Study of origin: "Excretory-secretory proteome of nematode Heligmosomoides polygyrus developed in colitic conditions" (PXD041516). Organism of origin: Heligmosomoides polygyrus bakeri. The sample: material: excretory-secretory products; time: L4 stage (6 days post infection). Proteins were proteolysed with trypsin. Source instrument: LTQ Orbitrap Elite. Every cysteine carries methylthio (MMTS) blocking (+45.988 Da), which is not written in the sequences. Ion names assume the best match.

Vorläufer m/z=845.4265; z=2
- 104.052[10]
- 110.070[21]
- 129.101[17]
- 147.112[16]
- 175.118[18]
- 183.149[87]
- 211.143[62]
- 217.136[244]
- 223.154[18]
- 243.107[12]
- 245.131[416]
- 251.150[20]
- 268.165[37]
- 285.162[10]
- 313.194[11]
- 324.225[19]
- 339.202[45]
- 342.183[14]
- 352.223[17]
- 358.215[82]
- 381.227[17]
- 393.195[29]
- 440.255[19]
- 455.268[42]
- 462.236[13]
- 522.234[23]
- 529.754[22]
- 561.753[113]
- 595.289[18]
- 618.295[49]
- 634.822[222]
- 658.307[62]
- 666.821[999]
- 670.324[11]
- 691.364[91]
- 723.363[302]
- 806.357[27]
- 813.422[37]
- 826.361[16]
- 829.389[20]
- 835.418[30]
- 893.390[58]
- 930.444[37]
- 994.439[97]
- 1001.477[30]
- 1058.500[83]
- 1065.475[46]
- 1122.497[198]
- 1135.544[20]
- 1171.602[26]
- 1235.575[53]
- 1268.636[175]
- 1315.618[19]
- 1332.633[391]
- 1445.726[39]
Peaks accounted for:
175.118,y1
393.195,y3
522.234,y4
806.357,y6
893.390,y7
994.439,y8
1065.475,y9
1122.497,y10
561.753,y10^2+
1235.575,y11
618.295,y11^2+
1332.633,y12
666.821,y12^2+
1445.726,y13
723.363,y13^2+
245.131,b2
358.215,b3
455.268,b4
829.389,y7-64
930.444,y8-64
1001.477,y9-64
1058.500,y10-64
529.754,y10-64^2+
1268.636,y12-64
1315.618,y12-17
634.822,y12-64^2+
658.307,y12-17^2+
691.364,y13-64^2+
217.136,a2
813.422,prec-64^2+
183.149,int LP-28
211.143,int LP
268.165,int PIG
324.225,int ILP
339.202,int PIGA
104.052,Imm-M
110.070,Imm-H
Sequences that fit:
#1 MILPIGATSFHEAM(+15.99)R: confident
Elemental formula: C74H120N20O21S2
Precursor mass error: +0.4 ppm
Intensity explained: 93%
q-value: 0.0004
Protein: Enolase (HPBE_LOCUS19274, A0A183GB30)
Location: 169-183
Taxon: Heligmosomoides polygyrus
Measured neutral mass: 1688.838 Da
Peptide ends: one end was not made by the enzyme
Order not fixed by the main ion series: M1-I2, F10-H11, A13-M14